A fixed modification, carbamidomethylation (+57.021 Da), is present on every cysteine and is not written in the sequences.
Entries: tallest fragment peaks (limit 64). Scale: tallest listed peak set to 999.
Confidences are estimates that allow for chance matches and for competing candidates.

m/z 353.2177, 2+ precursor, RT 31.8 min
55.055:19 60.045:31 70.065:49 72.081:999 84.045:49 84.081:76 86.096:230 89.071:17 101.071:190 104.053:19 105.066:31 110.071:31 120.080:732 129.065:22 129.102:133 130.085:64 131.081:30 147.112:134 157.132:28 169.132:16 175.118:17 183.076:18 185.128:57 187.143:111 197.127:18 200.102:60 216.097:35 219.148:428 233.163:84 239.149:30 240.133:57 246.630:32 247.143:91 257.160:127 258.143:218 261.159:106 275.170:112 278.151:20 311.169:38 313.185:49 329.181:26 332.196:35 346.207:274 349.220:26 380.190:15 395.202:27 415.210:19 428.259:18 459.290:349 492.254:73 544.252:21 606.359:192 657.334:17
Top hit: VFVVGGK
Reliability: near certain
Modified residues: none | Backbone bonds with an ion: 4 of 6 | From protein: Uncharacterized protein (MEDL_35491, A0A8S3SVM6) | Protein positions: 567-573 | Organism: Mytilus edulis | Observed mass: 704.421 Da
Peak labels:
- 72.081: imm V
- 120.080: imm F
- 219.148: a2
- 459.290: y5
- 346.207: b3
- 606.359: y6
- 147.112: y1
- 129.102: y1-H2O
- 247.143: b2
- 84.081: imm K-NH3
- 130.085: y1-NH3
- 313.185: int VVGG

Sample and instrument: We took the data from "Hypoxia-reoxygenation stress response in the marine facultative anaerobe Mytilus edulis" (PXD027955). The origin of the sample is Mytilus edulis. Proteins were cut into peptides with trypsin. The mass spectrometer was Q Exactive.